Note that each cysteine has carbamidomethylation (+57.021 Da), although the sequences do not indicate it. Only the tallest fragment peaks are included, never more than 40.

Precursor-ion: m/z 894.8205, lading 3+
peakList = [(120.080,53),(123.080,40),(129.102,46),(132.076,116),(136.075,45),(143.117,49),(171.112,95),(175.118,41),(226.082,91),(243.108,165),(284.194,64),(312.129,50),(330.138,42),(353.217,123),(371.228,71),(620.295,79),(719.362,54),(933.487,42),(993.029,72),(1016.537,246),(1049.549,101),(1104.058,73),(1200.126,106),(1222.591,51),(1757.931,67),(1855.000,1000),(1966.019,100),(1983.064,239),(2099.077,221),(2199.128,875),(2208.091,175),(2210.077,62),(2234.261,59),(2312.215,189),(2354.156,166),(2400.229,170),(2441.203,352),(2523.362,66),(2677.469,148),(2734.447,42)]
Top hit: GILSITDQPPLVQAIFSRDVEEVR (0.90)
Modifications: none | Chemical formula: C119H196N32O38 | Error: +0.3 ppm | Bonds covered: 9 of 23 | Measured neutral mass: 2681.440 Da | Residues whose order the peaks leave open: G1-I2, P10-V23
Fragment annotation: 1855.000 is y16+; 2199.128 is y19+; 1983.064 is y17+; 2312.215 is y20+; 353.217 is b4-H2O+; 1200.126 is y21++; 1049.549 is y18++; 1966.019 is y17-NH3+; 171.112 is b2+; 371.228 is b4+; 1757.931 is y15+; 284.194 is b3+; 120.080 is F immonium; 143.117 is a2+; 175.118 is y1+

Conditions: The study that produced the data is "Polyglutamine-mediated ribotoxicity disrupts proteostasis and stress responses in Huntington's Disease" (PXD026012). Species in the dataset: Homo sapiens and Mus musculus. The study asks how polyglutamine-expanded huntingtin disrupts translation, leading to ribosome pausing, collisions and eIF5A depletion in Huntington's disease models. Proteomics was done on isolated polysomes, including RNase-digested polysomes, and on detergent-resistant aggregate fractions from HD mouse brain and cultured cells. Polysome or detergent-resistant aggregate proteins precipitated with methanol-chloroform, reduced, alkylated and trypsin digested in urea. Peptides were separated by nanoLC on a C18 EASY-Spray column and analysed by data-dependent MS/MS on a Q Exactive Plus or Orbitrap Elite. The sample: method: HCD, Orbitrap MS/MS peak list (MaxQuant). Digestion of the proteins employed trypsin. Fragments with a clear isotope pattern were recalculated as singly charged ions.